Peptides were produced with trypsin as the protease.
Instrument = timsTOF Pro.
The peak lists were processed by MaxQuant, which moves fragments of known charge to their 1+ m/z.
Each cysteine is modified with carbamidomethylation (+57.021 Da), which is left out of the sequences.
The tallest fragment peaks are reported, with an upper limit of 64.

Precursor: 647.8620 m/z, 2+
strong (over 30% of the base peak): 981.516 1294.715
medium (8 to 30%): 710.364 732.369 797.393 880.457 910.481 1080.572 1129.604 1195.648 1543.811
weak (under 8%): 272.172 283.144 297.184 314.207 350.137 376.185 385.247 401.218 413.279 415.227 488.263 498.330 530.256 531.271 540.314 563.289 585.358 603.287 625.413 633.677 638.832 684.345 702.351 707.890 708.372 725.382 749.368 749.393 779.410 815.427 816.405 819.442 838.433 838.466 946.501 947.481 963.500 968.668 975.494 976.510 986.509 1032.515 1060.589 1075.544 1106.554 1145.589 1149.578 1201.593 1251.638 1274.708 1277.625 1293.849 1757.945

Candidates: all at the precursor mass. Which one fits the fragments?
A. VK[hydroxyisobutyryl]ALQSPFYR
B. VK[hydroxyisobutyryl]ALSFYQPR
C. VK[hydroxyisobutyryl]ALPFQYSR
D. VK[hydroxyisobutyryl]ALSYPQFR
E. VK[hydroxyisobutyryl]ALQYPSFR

VK[hydroxyisobutyryl]ALSFYQPR, choice B.

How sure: 0.90
Fragment ions:
mz,ion
272.17,y2
297.18,b2-NH3
314.21,b2
385.25,b3
498.33,b4
563.29,y4
585.36,b5
710.36,y5
797.39,y6
910.48,y7
963.50,y8-H2O
981.52,y8
1195.65,y9
1294.72,precursor